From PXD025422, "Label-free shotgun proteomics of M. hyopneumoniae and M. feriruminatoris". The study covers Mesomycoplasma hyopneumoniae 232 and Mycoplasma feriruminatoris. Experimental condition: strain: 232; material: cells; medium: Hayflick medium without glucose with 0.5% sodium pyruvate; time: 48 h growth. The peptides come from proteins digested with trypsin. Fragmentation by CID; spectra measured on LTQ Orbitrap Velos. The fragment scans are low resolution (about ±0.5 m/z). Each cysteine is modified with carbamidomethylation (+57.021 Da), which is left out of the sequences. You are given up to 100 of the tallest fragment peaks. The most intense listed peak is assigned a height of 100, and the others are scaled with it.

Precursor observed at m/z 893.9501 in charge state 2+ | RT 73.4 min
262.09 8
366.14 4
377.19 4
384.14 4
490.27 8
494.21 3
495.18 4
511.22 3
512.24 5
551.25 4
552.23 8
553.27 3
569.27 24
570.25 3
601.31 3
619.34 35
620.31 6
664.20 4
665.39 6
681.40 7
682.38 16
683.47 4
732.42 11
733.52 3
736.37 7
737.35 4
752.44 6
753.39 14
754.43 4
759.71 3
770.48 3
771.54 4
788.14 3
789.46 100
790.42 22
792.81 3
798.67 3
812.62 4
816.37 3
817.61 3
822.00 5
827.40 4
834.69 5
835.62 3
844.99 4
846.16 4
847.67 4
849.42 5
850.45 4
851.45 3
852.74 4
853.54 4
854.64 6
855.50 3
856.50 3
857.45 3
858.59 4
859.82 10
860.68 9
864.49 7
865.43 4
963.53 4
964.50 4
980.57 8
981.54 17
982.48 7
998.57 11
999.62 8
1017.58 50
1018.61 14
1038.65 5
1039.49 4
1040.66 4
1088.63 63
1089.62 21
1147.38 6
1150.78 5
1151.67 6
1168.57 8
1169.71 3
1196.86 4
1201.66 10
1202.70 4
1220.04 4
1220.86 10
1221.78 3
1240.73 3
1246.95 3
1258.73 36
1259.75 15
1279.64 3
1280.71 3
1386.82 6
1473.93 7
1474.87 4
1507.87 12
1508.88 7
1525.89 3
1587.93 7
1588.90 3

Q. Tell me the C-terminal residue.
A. The residue is arginine (R).

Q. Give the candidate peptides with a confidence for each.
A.
  QANSQGLAEVGIELDSR: near certain, 99%

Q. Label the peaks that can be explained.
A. {"262.09": "y2", "377.19": "y3", "384.14": "b4-NH3", "490.27": "y4", "511.22": "b5-H2O", "512.24": "b5-NH3", "569.27": "b6-NH3", "570.25": "b6-NH3 iso1", "619.34": "y5", "620.31": "y5 iso1", "681.40": "b7-H2O", "682.38": "b7-NH3", "683.47": "b7-NH3 iso1", "732.42": "y6", "733.52": "y6 iso1", "752.44": "b8-H2O", "753.39": "b8-NH3", "754.43": "b8-NH3 iso1", "770.48": "b8", "789.46": "y7", "790.42": "y7 iso1", "980.57": "b10-H2O", "981.54": "b10-NH3", "982.48": "b10-NH3 iso1", "998.57": "b10", "999.62": "b10 iso1", "1017.58": "y9", "1018.61": "y9 iso1", "1088.63": "y10", "1089.62": "y10 iso1", "1151.67": "b12-NH3", "1168.57": "b12", "1169.71": "b12 iso1", "1201.66": "y11", "1202.70": "y11 iso1", "1240.73": "y12-H2O", "1258.73": "y12", "1259.75": "y12 iso1", "1279.64": "b13-H2O", "1280.71": "b13-NH3", "1386.82": "y13", "1507.87": "b15-H2O", "1525.89": "b15", "1587.93": "y15", "1588.90": "y15 iso1"}

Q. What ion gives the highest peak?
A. The ion y7 accounts for m/z 789.46: the last 7 residues (GIELDSR), charge 1+.

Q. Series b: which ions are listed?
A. b8, b10, b12 and b15.

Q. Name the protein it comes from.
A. Dihydrolipoyl dehydrogenase (pdhD, Q600F1, Mesomycoplasma hyopneumoniae), residues 424 to 440.

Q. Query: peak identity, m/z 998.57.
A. The signal at m/z 998.57 corresponds to b10, namely the first 10 residues (QANSQGLAEV), charge 1+.